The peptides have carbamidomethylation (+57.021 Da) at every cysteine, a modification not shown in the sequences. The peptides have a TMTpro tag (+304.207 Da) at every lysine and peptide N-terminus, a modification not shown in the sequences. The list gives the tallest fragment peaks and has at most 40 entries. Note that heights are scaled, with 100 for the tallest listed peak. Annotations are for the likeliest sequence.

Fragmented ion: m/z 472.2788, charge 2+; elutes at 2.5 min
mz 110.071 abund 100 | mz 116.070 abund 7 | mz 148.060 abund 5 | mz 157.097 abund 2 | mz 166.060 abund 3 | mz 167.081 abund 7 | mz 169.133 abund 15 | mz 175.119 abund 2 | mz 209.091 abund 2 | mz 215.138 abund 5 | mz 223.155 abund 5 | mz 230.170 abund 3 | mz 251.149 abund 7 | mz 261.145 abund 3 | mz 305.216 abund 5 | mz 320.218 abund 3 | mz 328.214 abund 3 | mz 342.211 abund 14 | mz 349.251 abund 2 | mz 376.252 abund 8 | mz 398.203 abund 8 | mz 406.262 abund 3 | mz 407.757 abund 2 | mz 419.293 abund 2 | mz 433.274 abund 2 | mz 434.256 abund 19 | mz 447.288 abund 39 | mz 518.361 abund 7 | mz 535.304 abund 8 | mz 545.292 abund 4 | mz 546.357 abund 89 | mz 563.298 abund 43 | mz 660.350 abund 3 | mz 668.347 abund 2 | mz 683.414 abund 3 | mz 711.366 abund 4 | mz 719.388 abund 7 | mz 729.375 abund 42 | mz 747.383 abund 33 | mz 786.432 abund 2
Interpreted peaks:
  116.07 y(1) +P
  398.20 y(4) +APN
  546.36 b(3) +LGA
  518.36 a(3)
  305.22 intact tag
Leading candidate: LGAAPNP (0.60); none of these (0.40)
Measured neutral mass: 942.543 Da

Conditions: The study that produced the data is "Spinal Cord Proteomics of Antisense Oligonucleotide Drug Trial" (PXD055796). The sample was prepared from Homo sapiens. Sample details: run type: fraction series; material: spinal cord tissue; extract: high-pH reversed-phase peptide fraction; fraction: 56. Peptides were produced with trypsin as the protease. Instrument: Orbitrap Astral, HCD.